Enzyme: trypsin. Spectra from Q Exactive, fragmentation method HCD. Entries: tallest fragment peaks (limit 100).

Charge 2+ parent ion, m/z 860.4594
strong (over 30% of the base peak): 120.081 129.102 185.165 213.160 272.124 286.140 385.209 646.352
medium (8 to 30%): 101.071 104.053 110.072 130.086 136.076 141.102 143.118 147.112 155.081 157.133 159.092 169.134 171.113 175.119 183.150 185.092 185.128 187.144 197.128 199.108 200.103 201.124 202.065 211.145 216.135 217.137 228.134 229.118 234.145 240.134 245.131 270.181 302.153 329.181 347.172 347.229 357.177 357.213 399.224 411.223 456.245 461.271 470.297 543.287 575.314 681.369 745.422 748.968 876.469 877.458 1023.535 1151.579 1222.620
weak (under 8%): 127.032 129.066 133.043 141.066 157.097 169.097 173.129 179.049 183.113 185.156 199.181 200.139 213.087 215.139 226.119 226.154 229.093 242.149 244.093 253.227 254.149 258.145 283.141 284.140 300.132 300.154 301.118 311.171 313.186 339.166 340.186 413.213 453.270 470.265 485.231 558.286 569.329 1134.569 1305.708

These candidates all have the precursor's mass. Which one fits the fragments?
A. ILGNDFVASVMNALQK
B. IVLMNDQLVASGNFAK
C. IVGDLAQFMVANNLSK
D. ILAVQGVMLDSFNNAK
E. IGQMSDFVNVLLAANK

Best fit: C
b and y ions matched in the spectrum: 1 for A, 2 for B, 15 for C, 1 for D and 2 for E.

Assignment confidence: 0.99
Assignments: 147.112 [y1] | 234.145 [y2] | 347.229 [y3] | 461.271 [y4] | 575.314 [y5] | 646.352 [y6] | 745.422 [y7] | 876.469 [y8] | 1023.535 [y9] | 1151.579 [y10] | 1222.620 [y11] | 213.160 [b2] | 270.181 [b3] | 385.209 [b4] | 569.329 [b6] | 129.102 [y1-H2O] | 130.086 [y1-NH3] | 216.135 [y2-H2O] | 558.286 [y5-NH3] | 1134.569 [y10-NH3] | 185.165 [a2] | 357.213 [a4] | 272.124 [internal VGD] | 286.140 [internal GDL] | 300.132 [internal ANN] | 300.154 [internal DLA] | 302.153 [internal MVA] | 313.186 [internal LAQ] | 347.172 [internal AQF] | 357.177 [internal GDLA] | 413.213 [internal ANNL] | 101.071 [imm Q] | 104.053 [imm M] | 120.081 [imm F]